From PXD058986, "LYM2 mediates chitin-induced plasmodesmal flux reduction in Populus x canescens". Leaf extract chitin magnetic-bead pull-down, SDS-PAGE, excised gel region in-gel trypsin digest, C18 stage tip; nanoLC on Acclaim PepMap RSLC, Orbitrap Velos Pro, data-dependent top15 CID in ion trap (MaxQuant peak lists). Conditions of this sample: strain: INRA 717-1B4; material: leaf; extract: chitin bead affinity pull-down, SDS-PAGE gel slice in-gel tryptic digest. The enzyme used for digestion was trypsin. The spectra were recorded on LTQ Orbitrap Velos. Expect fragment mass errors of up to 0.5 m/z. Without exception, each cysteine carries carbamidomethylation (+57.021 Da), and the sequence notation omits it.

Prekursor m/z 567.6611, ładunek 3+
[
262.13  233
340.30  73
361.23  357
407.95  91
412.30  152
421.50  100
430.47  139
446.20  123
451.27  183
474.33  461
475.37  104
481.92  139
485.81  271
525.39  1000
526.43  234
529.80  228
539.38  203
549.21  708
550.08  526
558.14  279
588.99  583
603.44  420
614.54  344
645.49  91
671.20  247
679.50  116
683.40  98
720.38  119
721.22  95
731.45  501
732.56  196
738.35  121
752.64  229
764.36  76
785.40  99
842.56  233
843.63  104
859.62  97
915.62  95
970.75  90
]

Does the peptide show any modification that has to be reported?
No, none to report.

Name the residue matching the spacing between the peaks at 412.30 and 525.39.
The gap equals 113.09 and corresponds to leucine or isoleucine (L/I), which has a residue mass of 113.08.

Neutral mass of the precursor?
Taking the proton mass 1.00728 off the m/z and then multiplying by 3 gives 1699.961 Da.

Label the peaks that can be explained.
mz,ion
262.13,y2
340.30,b7++
361.23,y3
412.30,b4
430.47,y7++
474.33,y4
475.37,y4 M+1
485.81,b9++
525.39,b5
526.43,b5 M+1
588.99,y10++
603.44,y5
614.54,b11++
645.49,y11++
671.20,b12++
679.50,b7
720.38,b13++
731.45,y6
732.56,y6 M+1
764.36,b14++
842.56,b8
843.63,b8 M+1
859.62,y7

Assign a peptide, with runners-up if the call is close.
KGLLLPGYQQELVSR - confident

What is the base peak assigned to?
That's b5 at m/z 525.39, in other words the first 5 residues (KGLLL), charge 1+.

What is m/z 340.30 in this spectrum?
The annotation at m/z 340.30 is b7++, which stands for the first 7 residues (KGLLLPG), charge 2+.

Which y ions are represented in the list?
y2, y3, y4, y5, y6, y7, y10 and y11.